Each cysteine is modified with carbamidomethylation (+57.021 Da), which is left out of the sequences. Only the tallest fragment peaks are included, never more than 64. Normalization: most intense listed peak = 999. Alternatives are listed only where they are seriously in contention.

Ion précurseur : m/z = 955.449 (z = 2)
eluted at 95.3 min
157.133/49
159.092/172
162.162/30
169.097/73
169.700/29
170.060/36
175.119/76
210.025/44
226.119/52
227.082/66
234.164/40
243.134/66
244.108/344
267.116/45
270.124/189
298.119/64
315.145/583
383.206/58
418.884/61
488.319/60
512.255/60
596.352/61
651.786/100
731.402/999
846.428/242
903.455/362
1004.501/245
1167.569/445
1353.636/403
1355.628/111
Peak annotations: y1 +R = 175.119 | y4 +VLT = 488.319 | y7 +GGE = 731.402 | b2 +WG = 244.108 | imm(W) = 159.092
Candidate: WGSVEADFEGTGGEVLTR
Reliability: possible, 60%
Measured neutral mass: 1908.883 Da

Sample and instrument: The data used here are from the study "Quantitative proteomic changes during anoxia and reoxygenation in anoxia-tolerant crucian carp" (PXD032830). The study asks how the proteome of the anoxia-tolerant crucian carp responds to anoxia and reoxygenation. Brain, heart and liver from fish kept in normoxia, five days of anoxia, or five days of anoxia plus one day of reoxygenation (six fish per group) were analysed by label-free proteomics. The sample: organism: Carassius carassius. Digestion was done with trypsin. The measurements were made on Q Exactive.